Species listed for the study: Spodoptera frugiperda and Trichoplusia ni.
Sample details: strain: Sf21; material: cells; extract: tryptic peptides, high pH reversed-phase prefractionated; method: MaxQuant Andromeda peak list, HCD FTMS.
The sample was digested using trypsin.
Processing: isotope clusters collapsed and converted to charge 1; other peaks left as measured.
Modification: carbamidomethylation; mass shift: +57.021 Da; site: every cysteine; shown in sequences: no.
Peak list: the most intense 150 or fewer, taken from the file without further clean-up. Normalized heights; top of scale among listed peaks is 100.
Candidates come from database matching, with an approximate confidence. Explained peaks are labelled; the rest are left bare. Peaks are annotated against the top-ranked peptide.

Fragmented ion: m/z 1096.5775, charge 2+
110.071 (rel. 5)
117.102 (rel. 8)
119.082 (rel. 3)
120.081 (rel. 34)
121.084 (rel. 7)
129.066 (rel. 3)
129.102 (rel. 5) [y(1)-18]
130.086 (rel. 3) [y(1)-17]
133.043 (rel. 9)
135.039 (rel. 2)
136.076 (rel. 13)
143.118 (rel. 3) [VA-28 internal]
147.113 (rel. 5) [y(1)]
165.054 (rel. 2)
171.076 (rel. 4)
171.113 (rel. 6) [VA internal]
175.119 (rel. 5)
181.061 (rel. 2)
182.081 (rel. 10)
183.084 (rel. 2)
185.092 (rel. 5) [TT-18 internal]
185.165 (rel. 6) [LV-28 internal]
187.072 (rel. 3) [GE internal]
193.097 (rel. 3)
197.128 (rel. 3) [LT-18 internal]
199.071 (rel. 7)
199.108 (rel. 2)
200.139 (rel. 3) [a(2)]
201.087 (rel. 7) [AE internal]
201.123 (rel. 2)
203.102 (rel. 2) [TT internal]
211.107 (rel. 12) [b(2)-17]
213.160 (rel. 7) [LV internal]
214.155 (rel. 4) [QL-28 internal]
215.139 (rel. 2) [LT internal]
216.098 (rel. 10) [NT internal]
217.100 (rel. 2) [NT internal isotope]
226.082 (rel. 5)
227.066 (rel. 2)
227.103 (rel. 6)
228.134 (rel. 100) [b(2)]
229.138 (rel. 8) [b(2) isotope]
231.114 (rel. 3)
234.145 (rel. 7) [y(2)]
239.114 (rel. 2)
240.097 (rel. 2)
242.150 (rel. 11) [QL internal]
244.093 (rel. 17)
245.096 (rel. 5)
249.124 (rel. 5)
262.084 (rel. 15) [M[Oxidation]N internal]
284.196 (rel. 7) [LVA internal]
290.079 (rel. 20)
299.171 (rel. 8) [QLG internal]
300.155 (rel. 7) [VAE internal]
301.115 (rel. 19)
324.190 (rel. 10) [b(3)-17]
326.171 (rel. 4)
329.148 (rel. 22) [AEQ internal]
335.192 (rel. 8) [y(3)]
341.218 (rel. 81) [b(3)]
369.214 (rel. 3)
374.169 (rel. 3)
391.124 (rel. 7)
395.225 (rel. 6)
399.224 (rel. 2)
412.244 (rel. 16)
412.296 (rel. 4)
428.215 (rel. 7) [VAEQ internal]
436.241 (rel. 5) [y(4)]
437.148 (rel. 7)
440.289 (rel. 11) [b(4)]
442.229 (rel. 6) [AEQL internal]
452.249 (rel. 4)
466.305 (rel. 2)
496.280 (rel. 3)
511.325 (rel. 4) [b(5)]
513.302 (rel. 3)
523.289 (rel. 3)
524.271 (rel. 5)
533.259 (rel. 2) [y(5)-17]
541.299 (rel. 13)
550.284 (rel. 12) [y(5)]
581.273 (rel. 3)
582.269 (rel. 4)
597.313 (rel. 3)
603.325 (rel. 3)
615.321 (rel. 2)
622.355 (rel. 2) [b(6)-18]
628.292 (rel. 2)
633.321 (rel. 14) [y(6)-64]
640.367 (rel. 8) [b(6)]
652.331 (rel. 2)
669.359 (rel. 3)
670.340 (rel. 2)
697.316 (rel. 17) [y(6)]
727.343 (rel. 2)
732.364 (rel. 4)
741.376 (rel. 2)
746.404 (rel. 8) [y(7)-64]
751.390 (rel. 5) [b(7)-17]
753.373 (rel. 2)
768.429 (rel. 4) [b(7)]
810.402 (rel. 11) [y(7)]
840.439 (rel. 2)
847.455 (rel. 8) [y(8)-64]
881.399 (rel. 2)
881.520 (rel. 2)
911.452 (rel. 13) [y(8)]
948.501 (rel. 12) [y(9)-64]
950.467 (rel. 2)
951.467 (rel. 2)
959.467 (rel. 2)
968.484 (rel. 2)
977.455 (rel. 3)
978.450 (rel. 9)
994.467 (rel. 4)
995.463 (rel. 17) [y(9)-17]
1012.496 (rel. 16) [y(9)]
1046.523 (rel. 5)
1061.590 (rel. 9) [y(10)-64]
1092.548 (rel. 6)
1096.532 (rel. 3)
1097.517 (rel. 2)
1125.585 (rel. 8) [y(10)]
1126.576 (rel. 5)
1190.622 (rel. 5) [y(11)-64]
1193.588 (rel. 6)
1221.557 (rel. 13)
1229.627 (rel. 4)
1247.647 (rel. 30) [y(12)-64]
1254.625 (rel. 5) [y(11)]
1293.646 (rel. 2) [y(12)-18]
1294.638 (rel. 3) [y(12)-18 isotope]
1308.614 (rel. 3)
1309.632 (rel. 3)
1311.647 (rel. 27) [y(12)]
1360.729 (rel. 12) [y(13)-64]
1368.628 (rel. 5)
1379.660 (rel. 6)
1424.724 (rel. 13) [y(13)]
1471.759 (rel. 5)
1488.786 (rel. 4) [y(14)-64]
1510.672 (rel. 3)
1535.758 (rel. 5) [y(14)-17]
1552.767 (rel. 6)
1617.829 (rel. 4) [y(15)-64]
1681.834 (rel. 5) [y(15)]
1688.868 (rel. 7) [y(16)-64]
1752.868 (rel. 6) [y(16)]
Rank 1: VQLVAEQLGELTTLM[Oxidation]NTTSK (confidence 0.99)
Modified residues: oxidation on M15
Chemical formula: C93H162N24O34S
Theoretical neutral mass: 2191.1406 Da
Precursor mass error: -0.1 ppm
Matched intensity: 62%
Backbone bonds with an ion: 18 of 19
Residues the ladder does not order: V1-Q2